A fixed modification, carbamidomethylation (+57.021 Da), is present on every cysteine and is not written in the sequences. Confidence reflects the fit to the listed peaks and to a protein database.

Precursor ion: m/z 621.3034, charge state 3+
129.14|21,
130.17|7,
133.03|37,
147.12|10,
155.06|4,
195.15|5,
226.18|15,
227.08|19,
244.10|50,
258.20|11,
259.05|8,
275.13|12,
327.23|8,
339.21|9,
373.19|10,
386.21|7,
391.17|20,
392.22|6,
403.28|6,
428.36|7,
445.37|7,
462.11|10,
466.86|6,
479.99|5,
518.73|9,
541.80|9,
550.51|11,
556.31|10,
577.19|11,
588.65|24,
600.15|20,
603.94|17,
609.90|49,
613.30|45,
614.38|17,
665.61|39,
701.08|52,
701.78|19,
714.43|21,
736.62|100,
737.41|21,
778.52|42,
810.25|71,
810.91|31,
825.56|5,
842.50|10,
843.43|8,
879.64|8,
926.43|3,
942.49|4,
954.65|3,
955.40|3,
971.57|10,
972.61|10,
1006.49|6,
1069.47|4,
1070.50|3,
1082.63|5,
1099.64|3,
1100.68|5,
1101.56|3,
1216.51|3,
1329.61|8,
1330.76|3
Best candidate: DQM[+15.9949]AATEQEKTPLQQK
Conf.: 99%
Matched intensity: 57%; Bonds covered: 12 of 15
Interpreted peaks: {"736.62": "y13 2+", "810.25": "y14 2+", "701.08": "y12 2+", "244.10": "b2", "613.30": "y5", "665.61": "y11 2+", "714.43": "y6", "129.14": "y1-H2O", "391.17": "b3", "227.08": "b2-NH3", "614.38": "y5 13C", "226.18": "b2-H2O", "275.13": "y2", "550.51": "y9 2+", "258.20": "y2-NH3 or b5-H2O 2+", "842.50": "y7", "147.12": "y1", "462.11": "b4", "971.57": "y8", "1329.61": "y11", "386.21": "y3-NH3", "403.28": "y3", "392.22": "b3 13C", "825.56": "y7-NH3", "1082.63": "y9-NH3", "1099.64": "y9", "1330.76": "y11 13C"}

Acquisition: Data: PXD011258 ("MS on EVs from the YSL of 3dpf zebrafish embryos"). Sampled organism(s): Danio rerio. Sample details: material: extracellular vesicles. For digestion, trypsin was used. MS2 spectra: HCD, acquired on LTQ Orbitrap. Low-resolution MS/MS; allow 0.5 m/z on fragment masses.